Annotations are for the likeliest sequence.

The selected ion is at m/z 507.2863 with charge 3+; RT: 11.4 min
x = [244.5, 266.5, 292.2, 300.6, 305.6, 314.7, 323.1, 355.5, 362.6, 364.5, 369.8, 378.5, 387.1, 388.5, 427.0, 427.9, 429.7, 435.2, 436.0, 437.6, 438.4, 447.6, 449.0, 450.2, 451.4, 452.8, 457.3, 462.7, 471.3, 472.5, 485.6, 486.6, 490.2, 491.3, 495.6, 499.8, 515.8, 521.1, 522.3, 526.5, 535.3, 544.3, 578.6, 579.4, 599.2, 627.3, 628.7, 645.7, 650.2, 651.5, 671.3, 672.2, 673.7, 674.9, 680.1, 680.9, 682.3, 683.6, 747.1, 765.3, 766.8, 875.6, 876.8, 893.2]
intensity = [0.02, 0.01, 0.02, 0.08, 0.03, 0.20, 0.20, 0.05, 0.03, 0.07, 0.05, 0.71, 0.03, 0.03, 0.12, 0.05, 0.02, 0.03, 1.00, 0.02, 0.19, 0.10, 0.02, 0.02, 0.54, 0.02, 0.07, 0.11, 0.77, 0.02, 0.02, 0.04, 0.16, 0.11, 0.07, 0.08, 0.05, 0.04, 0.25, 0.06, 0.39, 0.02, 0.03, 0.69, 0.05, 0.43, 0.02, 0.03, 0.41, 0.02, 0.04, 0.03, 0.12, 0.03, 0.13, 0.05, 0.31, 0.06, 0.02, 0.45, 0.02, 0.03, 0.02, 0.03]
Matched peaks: 451.4 [y1], 522.3 [y2], 579.4 [y3], 650.2 [y4], 765.3 [y5], 447.6 [y6(2+)], 515.8 [y7(2+)], 490.2 [b2], 627.3 [b3], 378.5 [b4(2+)], 436.0 [b5(2+)], 471.3 [b6(2+)], 499.8 [b7(2+)], 535.3 [b8(2+)], 438.4 [y6-H2O(2+)], 462.7 [b6-NH3(2+) or b6-H2O(2+)]
Suggested sequence: (tmtpro)-GQHQDAGAK(tmtpro) (confident, 99%)
Mods: a TMTpro tag on the N-terminus and a TMTpro tag on K9 | Molecular formula: C52[13C]14H108N16[15N]4O20 | Mass error: -1.9 ppm | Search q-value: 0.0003

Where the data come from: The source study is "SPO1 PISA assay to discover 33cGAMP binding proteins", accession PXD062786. The sample was obtained from Bacillus phage SPO1. Experimental condition: material: phage-infected cell lysate; extract: soluble protein after heat treatment (PISA); multiplexed conditions: buffer control, 3′3′-cGAMP 200 µM, 3′3′-cGG 200 µM; heat gradient 48–58 °C. Digest: trypsin. Tandem mass spectra were obtained on Orbitrap Eclipse by means of CID fragmentation. Expect fragment mass errors of up to 0.5 m/z.